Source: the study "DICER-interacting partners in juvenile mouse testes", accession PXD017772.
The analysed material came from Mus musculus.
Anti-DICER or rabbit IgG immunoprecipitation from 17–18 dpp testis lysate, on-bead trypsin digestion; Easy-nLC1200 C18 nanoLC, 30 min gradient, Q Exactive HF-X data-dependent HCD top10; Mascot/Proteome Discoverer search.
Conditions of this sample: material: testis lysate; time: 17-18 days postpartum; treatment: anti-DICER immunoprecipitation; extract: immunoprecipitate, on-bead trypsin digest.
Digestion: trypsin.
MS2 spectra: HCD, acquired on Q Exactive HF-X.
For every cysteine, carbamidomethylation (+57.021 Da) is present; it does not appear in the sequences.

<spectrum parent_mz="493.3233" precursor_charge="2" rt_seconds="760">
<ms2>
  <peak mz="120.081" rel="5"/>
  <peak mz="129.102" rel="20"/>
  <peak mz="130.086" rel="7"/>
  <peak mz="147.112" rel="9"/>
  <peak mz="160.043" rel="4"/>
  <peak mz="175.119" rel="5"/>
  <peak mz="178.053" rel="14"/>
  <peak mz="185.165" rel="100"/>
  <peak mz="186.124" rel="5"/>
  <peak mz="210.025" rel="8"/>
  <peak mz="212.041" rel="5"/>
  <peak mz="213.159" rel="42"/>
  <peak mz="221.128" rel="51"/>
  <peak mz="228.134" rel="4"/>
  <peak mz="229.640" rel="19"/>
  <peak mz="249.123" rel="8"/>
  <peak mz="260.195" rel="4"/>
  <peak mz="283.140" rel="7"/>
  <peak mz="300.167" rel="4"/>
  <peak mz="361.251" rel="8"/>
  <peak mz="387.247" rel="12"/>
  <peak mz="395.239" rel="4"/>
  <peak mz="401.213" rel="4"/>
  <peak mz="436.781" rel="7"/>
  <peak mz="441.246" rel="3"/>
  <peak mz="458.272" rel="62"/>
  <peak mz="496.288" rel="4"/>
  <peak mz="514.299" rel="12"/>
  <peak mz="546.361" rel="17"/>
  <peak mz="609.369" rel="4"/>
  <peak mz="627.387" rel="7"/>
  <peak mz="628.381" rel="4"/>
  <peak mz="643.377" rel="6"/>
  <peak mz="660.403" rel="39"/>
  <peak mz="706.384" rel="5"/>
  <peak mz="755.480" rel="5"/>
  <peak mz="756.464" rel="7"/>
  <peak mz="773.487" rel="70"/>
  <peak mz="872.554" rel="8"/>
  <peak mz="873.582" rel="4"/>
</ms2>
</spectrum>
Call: LVINGKTLK (near certain)
Modified residues: none
Chemical formula: C45H84N12O12
Theoretical neutral mass: 984.6332 Da
Precursor mass error: -1.1 ppm
Intensity explained: 60%
Bonds covered: 6 of 8
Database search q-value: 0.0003
Protein: Immunoglobulin G-binding protein G (spg, P06654)
Organism: Streptococcus sp.
Order taken from the database: G5-T7
What each peak is:
ion	m/z
y1-H2O+	129.10
y1-NH3+	130.09
y1+	147.11
a2+	185.17
internal GK	186.12
b2+	213.16
internal IN	228.13
y2+	260.20
internal NGK	300.17
y7++	387.25
internal NGKT	401.21
y8++	436.78
y5+	546.36
y6-NH3+	643.38
y6+	660.40
y7-H2O+	755.48
y7-NH3+	756.46
y7+	773.49
y8+	872.55